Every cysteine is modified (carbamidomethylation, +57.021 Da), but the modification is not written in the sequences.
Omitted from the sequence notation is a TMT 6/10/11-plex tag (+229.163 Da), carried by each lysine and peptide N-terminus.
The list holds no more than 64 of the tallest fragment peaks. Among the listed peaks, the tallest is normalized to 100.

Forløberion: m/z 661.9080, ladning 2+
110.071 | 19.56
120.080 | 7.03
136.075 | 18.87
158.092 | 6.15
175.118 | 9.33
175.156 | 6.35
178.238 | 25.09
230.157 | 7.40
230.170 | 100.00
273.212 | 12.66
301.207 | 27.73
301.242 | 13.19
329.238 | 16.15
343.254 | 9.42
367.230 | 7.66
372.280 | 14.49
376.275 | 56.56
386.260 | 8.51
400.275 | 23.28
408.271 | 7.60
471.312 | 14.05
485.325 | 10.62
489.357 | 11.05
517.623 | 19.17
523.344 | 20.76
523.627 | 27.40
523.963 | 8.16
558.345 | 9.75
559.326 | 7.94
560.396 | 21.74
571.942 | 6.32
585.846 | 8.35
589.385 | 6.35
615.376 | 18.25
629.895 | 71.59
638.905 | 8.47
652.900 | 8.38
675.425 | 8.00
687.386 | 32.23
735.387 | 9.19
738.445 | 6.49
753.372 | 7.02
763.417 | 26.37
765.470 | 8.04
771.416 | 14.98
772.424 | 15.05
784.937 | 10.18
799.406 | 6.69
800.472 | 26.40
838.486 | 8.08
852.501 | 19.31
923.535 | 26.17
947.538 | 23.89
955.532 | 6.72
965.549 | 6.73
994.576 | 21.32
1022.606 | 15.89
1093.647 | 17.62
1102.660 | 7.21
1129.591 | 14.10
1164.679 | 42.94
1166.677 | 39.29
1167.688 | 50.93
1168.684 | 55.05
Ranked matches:
- AVASEIFK, 99%
Modified residues: only the fixed ones; Formula: C56[13C]8H105N11[15N]2O16; Theoretical neutral mass: 1321.8011 Da; Precursor mass error: +0.2 ppm; Share of listed intensity explained: 37%; Cleavages seen: 7 of 7; From protein: Myosin IC (MYO1C, A0ABI8ALD7); Neutral mass: 1321.801 Da
Peak assignments: [(120.080, "Imm-F"), (230.170, "cleaved tag"), (273.212, "a1"), (301.207, "b1"), (372.280, "a2"), (376.275, "y1"), (400.275, "b2"), (471.312, "b3"), (523.344, "y2"), (558.345, "b4"), (652.900, "precursor-H2O^2+"), (687.386, "b5"), (765.470, "y4"), (800.472, "b6"), (852.501, "y5"), (923.535, "y6"), (947.538, "b7"), (1022.606, "y7")]

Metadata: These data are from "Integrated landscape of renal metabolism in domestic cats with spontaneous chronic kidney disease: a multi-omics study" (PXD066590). The sample material stems from Felis catus. Experimental condition: material: kidney cortex. Digestion: trypsin. Acquisition was done on Orbitrap Fusion Lumos.